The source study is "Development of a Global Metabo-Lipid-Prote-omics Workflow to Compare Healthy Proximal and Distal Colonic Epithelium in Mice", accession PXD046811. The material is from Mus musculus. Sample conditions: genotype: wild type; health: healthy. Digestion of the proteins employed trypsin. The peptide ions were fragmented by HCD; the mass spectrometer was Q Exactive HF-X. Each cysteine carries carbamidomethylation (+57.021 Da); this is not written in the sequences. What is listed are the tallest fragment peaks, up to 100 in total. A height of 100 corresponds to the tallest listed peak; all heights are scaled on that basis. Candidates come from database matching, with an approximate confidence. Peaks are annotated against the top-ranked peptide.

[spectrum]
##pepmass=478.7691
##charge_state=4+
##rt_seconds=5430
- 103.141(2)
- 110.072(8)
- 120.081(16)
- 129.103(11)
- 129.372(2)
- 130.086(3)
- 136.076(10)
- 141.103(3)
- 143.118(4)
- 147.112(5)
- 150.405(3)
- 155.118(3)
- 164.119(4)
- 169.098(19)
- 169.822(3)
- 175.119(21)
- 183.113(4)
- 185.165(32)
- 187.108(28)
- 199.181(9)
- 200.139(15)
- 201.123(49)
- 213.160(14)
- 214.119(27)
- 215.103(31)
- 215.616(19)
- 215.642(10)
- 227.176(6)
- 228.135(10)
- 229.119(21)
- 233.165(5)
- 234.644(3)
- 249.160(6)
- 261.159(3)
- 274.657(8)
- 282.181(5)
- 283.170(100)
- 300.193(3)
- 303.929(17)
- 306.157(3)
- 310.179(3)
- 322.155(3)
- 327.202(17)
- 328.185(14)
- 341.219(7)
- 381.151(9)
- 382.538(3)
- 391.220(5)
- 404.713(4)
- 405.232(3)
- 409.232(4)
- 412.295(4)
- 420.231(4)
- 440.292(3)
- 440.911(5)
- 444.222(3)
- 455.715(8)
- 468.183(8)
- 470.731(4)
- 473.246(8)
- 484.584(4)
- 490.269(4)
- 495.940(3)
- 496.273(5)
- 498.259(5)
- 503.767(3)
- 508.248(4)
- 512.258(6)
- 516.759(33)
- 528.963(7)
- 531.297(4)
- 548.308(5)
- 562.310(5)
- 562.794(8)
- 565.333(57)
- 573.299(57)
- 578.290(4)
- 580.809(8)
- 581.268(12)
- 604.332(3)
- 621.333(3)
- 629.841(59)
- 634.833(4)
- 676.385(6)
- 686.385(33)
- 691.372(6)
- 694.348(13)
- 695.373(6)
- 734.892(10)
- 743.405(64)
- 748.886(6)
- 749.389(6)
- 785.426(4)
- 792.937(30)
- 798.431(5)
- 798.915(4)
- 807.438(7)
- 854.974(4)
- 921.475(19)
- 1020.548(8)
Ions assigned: 175.119 (y1), 234.644 (y3(2+)), 565.333 (y4), 283.170 (y4(2+)), 404.713 (y7(2+)), 473.246 (y8(2+)), 516.759 (y9(2+)), 573.299 (y10(2+)), 382.538 (y10(3+)), 629.841 (y11(2+)), 420.231 (y11(3+)), 686.385 (y12(2+)), 743.405 (y13(2+)), 495.940 (y13(3+)), 792.937 (y14(2+)), 528.963 (y14(3+)), 215.103 (b2), 328.185 (b3), 548.308 (y4-NH3), 274.657 (y4-NH3(2+)), 508.248 (y9-NH3(2+)), 621.333 (y11-NH3(2+)), 734.892 (y13-NH3(2+)), 310.179 (b3-H2O), 187.108 (a2), 300.193 (a3), 183.113 (internal-LS-H2O), 185.165 (internal-IV-CO), 199.181 (internal-LL-CO), 200.139 (internal-NL-CO), 201.123 (internal-LS), 213.160 (internal-IV), 214.119 (internal-VN), 227.176 (internal-LL), 228.135 (internal-NL), 229.119 (internal-DI), 327.202 (internal-IVN), 341.219 (internal-NLL), 381.151 (internal-HGAD), 391.220 (internal-PHR), 110.072 (Imm-H), 496.273 (y13(3+) M+1)
Top candidate: VDIVNLLLSHGADPHRR
Reliability: 99%
PTMs: none
Elemental formula: C83H138N28O24
Explained intensity: 70%
Backbone bonds with an ion: 12 of 16
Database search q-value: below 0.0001
Source protein: 2-5A-dependent ribonuclease (Rnasel, Q05921)
Organism: Mus musculus
Measured neutral mass: 1911.047 Da
Order taken from the database: V1-D2, G11-D13, H15-R16